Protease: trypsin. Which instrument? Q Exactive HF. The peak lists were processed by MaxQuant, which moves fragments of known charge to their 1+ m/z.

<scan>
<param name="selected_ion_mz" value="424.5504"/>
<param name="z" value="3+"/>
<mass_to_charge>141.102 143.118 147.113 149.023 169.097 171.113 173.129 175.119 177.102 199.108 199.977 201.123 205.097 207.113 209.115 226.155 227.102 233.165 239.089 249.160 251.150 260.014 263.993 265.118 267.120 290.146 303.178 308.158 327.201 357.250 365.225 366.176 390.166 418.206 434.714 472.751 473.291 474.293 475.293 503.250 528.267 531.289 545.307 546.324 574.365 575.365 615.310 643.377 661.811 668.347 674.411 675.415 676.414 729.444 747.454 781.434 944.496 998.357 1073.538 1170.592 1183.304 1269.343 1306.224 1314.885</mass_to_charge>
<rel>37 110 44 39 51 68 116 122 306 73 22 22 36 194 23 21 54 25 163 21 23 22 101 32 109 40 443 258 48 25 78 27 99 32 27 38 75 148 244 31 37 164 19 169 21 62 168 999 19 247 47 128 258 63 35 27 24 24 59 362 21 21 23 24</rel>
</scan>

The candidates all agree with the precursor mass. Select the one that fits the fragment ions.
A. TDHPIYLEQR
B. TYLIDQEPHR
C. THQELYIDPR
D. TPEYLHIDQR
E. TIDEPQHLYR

D - TPEYLHIDQR. The matched b and y ions number 4 for A, 3 for B, 2 for C, 11 for D and 2 for E.

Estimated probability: 99%
Fragment assignments: a2 171.113; y1 175.119; b2 199.108; y2 303.178; HID internal 366.176; PEY internal 390.166; y3 418.206; y7++ 472.751; PEYL internal 503.250; y8-H2O++ 528.267; y4 531.289; y5 668.347; y6 781.434; y7 944.496; y8 1073.538; y9 1170.592